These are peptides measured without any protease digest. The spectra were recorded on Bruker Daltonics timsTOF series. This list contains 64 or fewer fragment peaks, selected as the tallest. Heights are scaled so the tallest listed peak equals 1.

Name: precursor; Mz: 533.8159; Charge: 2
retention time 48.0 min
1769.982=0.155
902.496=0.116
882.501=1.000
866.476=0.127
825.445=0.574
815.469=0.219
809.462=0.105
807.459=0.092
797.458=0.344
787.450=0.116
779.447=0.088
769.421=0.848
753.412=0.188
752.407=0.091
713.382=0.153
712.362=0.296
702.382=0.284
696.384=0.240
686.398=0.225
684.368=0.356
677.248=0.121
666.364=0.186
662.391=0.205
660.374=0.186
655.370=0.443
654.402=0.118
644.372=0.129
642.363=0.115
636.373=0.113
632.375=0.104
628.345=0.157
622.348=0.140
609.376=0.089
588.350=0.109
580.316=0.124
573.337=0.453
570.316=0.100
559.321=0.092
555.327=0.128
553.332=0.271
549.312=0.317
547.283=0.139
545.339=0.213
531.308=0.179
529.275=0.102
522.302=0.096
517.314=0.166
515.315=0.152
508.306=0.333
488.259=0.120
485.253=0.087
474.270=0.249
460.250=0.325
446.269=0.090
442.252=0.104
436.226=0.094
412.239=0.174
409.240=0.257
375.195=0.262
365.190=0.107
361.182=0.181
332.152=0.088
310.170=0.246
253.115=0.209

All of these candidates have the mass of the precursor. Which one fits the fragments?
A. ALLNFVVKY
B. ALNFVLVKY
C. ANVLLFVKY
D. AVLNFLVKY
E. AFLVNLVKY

Option A. b and y ions that find a matching peak: 8 for A, 3 for B, 2 for C, 2 for D and 3 for E.

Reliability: almost certain, 99%
Peaks accounted for: 882.50 y7; 769.42 y6; 655.37 y5; 508.31 y4; 460.25 NFVV internal; 375.20 LNF internal; 409.24 y3; 474.27 LNFV internal; 310.17 y2; 361.18 NFV internal; 412.24 b4; 559.32 b5; 752.41 y6-17